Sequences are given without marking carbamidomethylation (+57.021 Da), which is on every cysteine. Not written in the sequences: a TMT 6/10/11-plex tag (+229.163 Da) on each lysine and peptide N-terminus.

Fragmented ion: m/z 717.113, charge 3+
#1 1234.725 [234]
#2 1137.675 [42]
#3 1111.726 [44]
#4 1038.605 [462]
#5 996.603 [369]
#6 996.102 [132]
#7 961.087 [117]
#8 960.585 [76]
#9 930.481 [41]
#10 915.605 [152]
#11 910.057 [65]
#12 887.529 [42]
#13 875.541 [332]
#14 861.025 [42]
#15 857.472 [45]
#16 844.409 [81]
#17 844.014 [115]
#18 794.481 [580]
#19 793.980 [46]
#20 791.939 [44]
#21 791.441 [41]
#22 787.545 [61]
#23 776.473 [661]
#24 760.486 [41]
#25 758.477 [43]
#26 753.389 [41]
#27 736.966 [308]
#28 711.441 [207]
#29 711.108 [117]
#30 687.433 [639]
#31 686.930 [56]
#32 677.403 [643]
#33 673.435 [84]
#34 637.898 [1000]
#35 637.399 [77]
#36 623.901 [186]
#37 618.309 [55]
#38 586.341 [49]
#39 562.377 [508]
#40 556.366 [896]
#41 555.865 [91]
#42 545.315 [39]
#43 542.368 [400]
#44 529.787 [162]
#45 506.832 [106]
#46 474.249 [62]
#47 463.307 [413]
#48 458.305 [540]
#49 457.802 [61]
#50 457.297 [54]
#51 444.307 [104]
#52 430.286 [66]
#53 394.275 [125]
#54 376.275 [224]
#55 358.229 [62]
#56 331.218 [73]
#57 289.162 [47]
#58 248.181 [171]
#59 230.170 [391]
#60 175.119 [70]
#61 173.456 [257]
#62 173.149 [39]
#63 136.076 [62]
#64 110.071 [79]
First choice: TVKQPVYVVDVSK (99%)
Modified residues: only the fixed ones | Elemental formula: C91[13C]12H172N19[15N]3O26 | Calculated mass: 2148.3127 Da | Share of listed intensity explained: 73% | Cleavages seen: 12 of 12 | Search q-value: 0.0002 | Protein match: NADH dehydrogenase [ubiquinone] 1 alpha subcomplex subunit 9, mitochondrial (NDUFA9, Q16795) | Protein's organism: Homo sapiens | Measured neutral mass: 2148.317 Da
Ion assignments:
mz,ion
136.076,immonium Y
230.170,whole tag
331.218,b1+
376.275,y1+
394.275,b3++
430.286,b2+
458.305,b4++
463.307,y2+
506.832,b5++
556.366,b6++
562.377,y3+
637.898,b7++
677.403,y4+
687.433,b8++
711.108,p-H2O+++
711.441,p-NH3+++
736.966,b9++
776.473,y5+
787.545,b3+
794.481,b10++
844.014,b11++
875.541,y6+
887.529,b12++
910.057,y12++
915.605,b4+
1038.605,y7+
1111.726,b6+
1137.675,y8+
1234.725,y9+

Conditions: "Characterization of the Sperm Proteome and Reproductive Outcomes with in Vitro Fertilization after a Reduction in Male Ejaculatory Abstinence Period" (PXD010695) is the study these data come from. Sampled organism(s): Homo sapiens. The sample: material: sperm from semen; clinical group: normal. The protease here was trypsin. Mass spectrometer Orbitrap Fusion, fragmentation HCD.